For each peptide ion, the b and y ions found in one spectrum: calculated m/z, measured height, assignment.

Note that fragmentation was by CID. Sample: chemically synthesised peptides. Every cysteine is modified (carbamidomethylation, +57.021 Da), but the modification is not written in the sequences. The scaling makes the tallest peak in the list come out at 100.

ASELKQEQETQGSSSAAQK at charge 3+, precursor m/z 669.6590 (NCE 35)
1144.548:9.4% [b10] | 1043.500:14.1% [b9] | 964.469:10.9% [y10]
930.932:35.9% [b18²⁺] | 924.950:6.2% [y17²⁺] | 914.458:14.1% [b8]
866.903:10.9% [b17²⁺] | 863.422:32.8% [y9] | 860.429:4.7% [y16²⁺]
831.384:6.2% [b16²⁺] | 803.887:12.5% [y15²⁺] | 795.866:14.1% [b15²⁺]
786.399:10.9% [b7] | 752.350:12.5% [b14²⁺] | 739.840:1.6% [y14²⁺]
735.363:100.0% [y8] | 708.834:10.9% [b13²⁺] | 678.342:23.4% [y7]
657.357:68.8% [b6] | 636.807:56.2% [b11²⁺] | 611.289:26.6% [y12²⁺]
591.310:31.2% [y6] | 572.778:35.9% [b10²⁺] | 547.260:4.7% [y11²⁺]
529.298:10.9% [b5] | 522.254:10.9% [b9²⁺] | 504.278:15.6% [y5]
482.738:18.8% [y10²⁺] | 457.733:7.8% [b8²⁺] | 432.215:9.4% [y9²⁺]
417.246:10.9% [y4] | 401.203:6.2% [b4] | 368.185:3.1% [y8²⁺]
346.208:1.6% [y3] | 275.171:3.1% [y2]

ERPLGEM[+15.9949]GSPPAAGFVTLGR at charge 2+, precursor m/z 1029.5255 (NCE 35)
1772.900:3.4% [y18] | 1376.699:3.4% [y14] | 1085.610:13.8% [y11]
988.557:100.0% [y10] | 973.441:6.9% [b9] | 965.004:20.7% [y19²⁺]
886.409:3.4% [b8] | 682.352:3.4% [b6]

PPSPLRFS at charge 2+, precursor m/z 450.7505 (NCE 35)
803.441:38.0% [y7] | 706.388:28.0% [y6] | 619.356:50.0% [y5]
522.303:6.0% [y4] | 409.219:3.0% [y3] | 402.224:100.0% [y7²⁺]
398.229:4.0% [b7²⁺] | 379.198:1.0% [b4] | 353.698:11.0% [y6²⁺]
324.695:7.0% [b6²⁺] | 310.182:19.0% [y5²⁺] | 282.145:10.0% [b3]
253.118:2.0% [y2] | 195.113:8.0% [b2]

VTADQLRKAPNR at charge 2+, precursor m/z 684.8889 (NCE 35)
1194.659:11.0% [b11] | 1080.616:2.0% [b10] | 983.563:8.0% [b9]
912.526:7.0% [b8] | 784.431:6.0% [b7] | 635.355:5.0% [y11²⁺]
628.330:2.0% [b6] | 597.833:4.0% [b11²⁺] | 585.347:16.0% [y5]
549.312:5.0% [y9²⁺] | 540.812:3.0% [b10²⁺] | 491.799:100.0% [y8²⁺]
457.252:14.0% [y4] | 427.770:3.0% [y7²⁺] | 387.187:3.0% [b4]
386.215:13.0% [y3] | 272.160:2.0% [b3]

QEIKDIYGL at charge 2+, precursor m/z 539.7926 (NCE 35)
950.519:2.9% [y8] | 947.483:8.8% [b8] | 890.462:26.5% [b7]
821.477:41.2% [y7] | 727.398:16.2% [b6] | 708.393:54.4% [y6]
614.314:2.9% [b5] | 580.298:20.6% [y5] | 499.287:5.9% [b4]
475.763:2.9% [y8²⁺] | 474.245:36.8% [b8²⁺] | 465.271:44.1% [y4]
445.735:11.8% [b7²⁺] | 411.242:8.8% [y7²⁺] | 371.193:10.3% [b3]
352.187:100.0% [y3] | 307.661:2.9% [b5²⁺] | 258.108:10.3% [b2]
189.123:66.2% [y2]

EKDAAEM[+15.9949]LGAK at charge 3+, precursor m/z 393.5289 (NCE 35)
664.333:58.3% [y6] | 535.291:100.0% [y5] | 525.268:8.3% [y10²⁺]
516.737:11.1% [b10²⁺] | 515.246:2.8% [b5] | 481.218:5.6% [b9²⁺]
461.221:8.3% [y9²⁺] | 452.708:8.3% [b8²⁺] | 444.209:41.7% [b4]
388.255:80.6% [y4] | 373.172:13.9% [b3] | 368.189:13.9% [y7²⁺]
332.670:66.7% [y6²⁺] | 322.648:8.3% [b6²⁺] | 275.171:91.7% [y3]
268.149:36.1% [y5²⁺] | 258.145:8.3% [b2] | 218.150:11.1% [y2]
194.631:8.3% [y4²⁺] | 187.090:2.8% [b3²⁺] | 147.113:16.7% [y1]
129.576:13.9% [b2²⁺]

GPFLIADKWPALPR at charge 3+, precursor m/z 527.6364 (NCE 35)
1028.556:25.0% [b9] | 842.477:15.0% [b8] | 762.440:2.0% [y13²⁺]
739.425:8.0% [y6] | 714.382:36.0% [b7] | 703.895:3.0% [b13²⁺]
655.369:5.0% [b12²⁺] | 640.380:17.0% [y11²⁺] | 599.355:14.0% [b6]
598.827:8.0% [b11²⁺] | 583.838:27.0% [y10²⁺] | 563.308:18.0% [b10²⁺]
553.346:100.0% [y5] | 514.782:63.0% [b9²⁺] | 491.777:14.0% [y8²⁺]
456.293:39.0% [y4] | 434.264:7.0% [y7²⁺] | 421.742:2.0% [b8²⁺]
415.234:21.0% [b4] | 385.256:14.0% [y3] | 370.216:11.0% [y6²⁺]
302.150:6.0% [b3] | 277.176:69.0% [y5²⁺] | 272.172:8.0% [y2]
228.650:1.0% [y4²⁺] | 175.119:5.0% [y1] | 155.081:1.0% [b2]

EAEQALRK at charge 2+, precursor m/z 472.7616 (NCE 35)
815.473:2.5% [y7] | 798.410:50.6% [b7] | 744.436:36.7% [y6]
642.309:7.6% [b6] | 615.394:77.2% [y5] | 529.225:8.9% [b5]
487.335:67.1% [y4] | 458.188:22.8% [b4] | 416.298:43.0% [y3]
408.240:100.0% [y7²⁺] | 399.709:8.9% [b7²⁺] | 372.722:58.3% [y6²⁺]
330.130:11.4% [b3] | 308.200:24.0% [y5²⁺] | 303.214:40.5% [y2]
244.171:1.3% [y4²⁺] | 201.087:15.2% [b2] | 147.113:12.7% [y1]

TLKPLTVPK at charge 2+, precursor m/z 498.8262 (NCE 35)
850.540:3.0% [b8] | 782.513:29.0% [y7] | 753.487:28.0% [b7]
654.419:100.0% [y6] | 557.366:2.0% [y5] | 553.371:1.0% [b5]
448.302:3.0% [y8²⁺] | 444.282:2.0% [y4] | 440.287:2.0% [b4]
391.760:64.0% [y7²⁺] | 343.234:5.0% [y3] | 327.713:1.0% [y6²⁺]
244.166:29.0% [y2] | 215.139:6.0% [b2] | 147.113:2.0% [y1]

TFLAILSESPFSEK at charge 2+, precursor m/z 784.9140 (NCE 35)
1422.715:5.0% [b13] | 1320.705:5.0% [y12] | 1293.672:4.0% [b12]
1207.620:15.0% [y11] | 1206.641:7.0% [b11] | 1136.583:22.0% [y10]
1023.499:73.0% [y9] | 962.519:30.0% [b9] | 910.415:99.0% [y8]
875.487:26.0% [b8] | 823.383:46.0% [y7] | 746.445:19.0% [b7]
694.341:100.0% [y6] | 660.856:15.0% [y12²⁺] | 659.413:39.0% [b6]
607.309:59.0% [y5] | 546.329:28.0% [b5] | 510.256:2.0% [y4]
433.245:16.0% [b4] | 363.187:7.0% [y3] | 362.207:9.0% [b3]
276.155:2.0% [y2] | 249.123:4.0% [b2]

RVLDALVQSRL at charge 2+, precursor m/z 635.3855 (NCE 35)
1113.663:6.0% [y10] | 1014.594:4.0% [y9] | 982.568:3.0% [b9]
901.510:5.0% [y8] | 895.536:8.0% [b8] | 786.483:100.0% [y7]
767.477:11.0% [b7] | 715.446:3.0% [y6] | 668.409:9.0% [b6]
602.362:3.0% [y5] | 569.838:14.0% [b10²⁺] | 555.325:8.0% [b5]
503.294:2.0% [y4] | 484.288:95.0% [b4] | 375.235:2.0% [y3]
369.261:3.0% [b3] | 358.227:2.0% [y6²⁺]

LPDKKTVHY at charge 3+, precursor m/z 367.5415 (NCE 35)
775.446:2.0% [y6] | 647.351:4.0% [y5] | 582.361:2.0% [b5]
519.256:5.0% [y4] | 494.267:68.0% [y8²⁺] | 460.272:34.0% [b8²⁺]
454.266:2.0% [b4] | 445.740:13.0% [y7²⁺] | 418.208:2.0% [y3]
388.227:100.0% [y6²⁺] | 326.171:38.0% [b3] | 324.179:7.0% [y5²⁺]
319.140:2.0% [y2] | 260.132:2.0% [y4²⁺] | 211.144:3.0% [b2]
182.081:8.0% [y1]